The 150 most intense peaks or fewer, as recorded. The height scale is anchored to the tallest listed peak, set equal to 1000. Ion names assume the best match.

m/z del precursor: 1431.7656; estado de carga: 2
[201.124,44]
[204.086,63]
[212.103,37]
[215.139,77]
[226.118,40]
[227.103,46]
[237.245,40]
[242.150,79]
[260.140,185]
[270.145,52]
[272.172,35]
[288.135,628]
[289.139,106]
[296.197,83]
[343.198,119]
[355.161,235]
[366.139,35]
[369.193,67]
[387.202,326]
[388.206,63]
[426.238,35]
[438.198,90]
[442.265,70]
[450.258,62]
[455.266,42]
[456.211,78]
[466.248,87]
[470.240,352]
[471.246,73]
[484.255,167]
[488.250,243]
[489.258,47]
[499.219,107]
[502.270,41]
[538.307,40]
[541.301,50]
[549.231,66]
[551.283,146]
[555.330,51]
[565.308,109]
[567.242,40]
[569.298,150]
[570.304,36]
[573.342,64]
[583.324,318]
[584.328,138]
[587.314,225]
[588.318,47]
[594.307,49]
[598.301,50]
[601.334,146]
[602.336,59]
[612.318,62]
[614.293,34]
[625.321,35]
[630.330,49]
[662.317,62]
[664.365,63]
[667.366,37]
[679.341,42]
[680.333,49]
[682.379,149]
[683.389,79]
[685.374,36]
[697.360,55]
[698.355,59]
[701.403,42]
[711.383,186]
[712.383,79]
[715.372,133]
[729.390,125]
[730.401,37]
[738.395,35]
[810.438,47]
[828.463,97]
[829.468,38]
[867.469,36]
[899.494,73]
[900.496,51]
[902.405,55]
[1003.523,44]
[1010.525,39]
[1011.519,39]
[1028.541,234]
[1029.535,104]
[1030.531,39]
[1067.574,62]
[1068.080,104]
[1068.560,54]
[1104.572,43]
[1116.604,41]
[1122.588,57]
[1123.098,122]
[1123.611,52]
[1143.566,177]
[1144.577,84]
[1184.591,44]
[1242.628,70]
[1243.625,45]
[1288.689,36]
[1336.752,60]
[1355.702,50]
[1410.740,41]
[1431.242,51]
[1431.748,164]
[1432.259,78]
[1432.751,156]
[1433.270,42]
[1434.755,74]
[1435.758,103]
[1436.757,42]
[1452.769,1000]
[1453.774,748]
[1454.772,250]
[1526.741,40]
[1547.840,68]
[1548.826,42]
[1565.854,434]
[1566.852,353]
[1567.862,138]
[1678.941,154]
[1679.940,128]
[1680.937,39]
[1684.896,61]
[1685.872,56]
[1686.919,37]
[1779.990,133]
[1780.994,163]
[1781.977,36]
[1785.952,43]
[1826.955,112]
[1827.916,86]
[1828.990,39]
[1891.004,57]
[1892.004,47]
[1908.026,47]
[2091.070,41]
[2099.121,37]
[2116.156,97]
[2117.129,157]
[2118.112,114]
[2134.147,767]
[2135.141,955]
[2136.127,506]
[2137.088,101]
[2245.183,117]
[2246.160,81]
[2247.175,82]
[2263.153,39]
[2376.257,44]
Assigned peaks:
201.124: VT internal
215.139: TL internal
226.118: QP internal
227.103: PE internal
242.150: LQ internal
260.140: a2
288.135: b2
289.139: b2 isotope
343.198: TLQ internal
355.161: QPE internal
369.193: b3-H2O
387.202: b3
388.206: b3 isotope
442.265: VTLQ internal
450.258: y4
456.211: PEQT internal
470.240: b4-H2O
471.246: b4-H2O isotope
488.250: b4
489.258: b4 isotope
569.298: y5-H2O
570.304: y5-H2O isotope
573.342: a5
583.324: b5-H2O
584.328: b5-H2O isotope
587.314: y5
588.318: y5 isotope
601.334: b5
602.336: b5 isotope
625.321: PLVDEA internal
682.379: PEQTIL internal
697.360: y6-H2O
698.355: y6-NH3
711.383: b6-H2O
712.383: b6-H2O isotope
715.372: y6
729.390: b6
810.438: y7-H2O
828.463: y7
829.468: y7 isotope
899.494: y8
900.496: y8 isotope
1010.525: y9-H2O
1028.541: y9
1029.535: y9 isotope
1030.531: y9 2nd isotope
1067.574: y19++
1068.080: y19++ isotope
1122.588: y20-H2O++
1123.098: y20-NH3++
1143.566: y10
1144.577: y10 isotope
1184.591: b10
1242.628: y11
1243.625: y11 isotope
1355.702: y12
1434.755: y13-H2O
1435.758: y13-NH3
1436.757: y13-NH3 isotope
1452.769: y13
1453.774: y13 isotope
1454.772: y13 2nd isotope
1547.840: y14-H2O
1565.854: y14
1566.852: y14 isotope
1567.862: y14 2nd isotope
1678.941: y15
1679.940: y15 isotope
1680.937: y15 2nd isotope
1779.990: y16
1780.994: y16 isotope
1891.004: y17-NH3
1892.004: y17-NH3 isotope
1908.026: y17
2116.156: y19-H2O
2117.129: y19-NH3
2134.147: y19
2135.141: y19 isotope
2136.127: y19 2nd isotope
2245.183: y20-NH3
Possible sequences:
- TWVTLQPEQTILPLVDEALQHTTTK, almost certain
Formula: C129H208N32O41; Mass error: -0.3 ppm; Matched intensity: 76%; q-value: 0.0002; Neutral mass: 2861.517 Da; Stretches of unproven order: T1-W2, P7-E8, T22-K25

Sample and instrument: Species: Sus scrofa domesticus. Sample details: material: decellularized heart extracellular matrix hydrogel. For digestion, trypsin was used. The mass spectrometer used was Q Exactive HF, with HCD as the fragmentation method.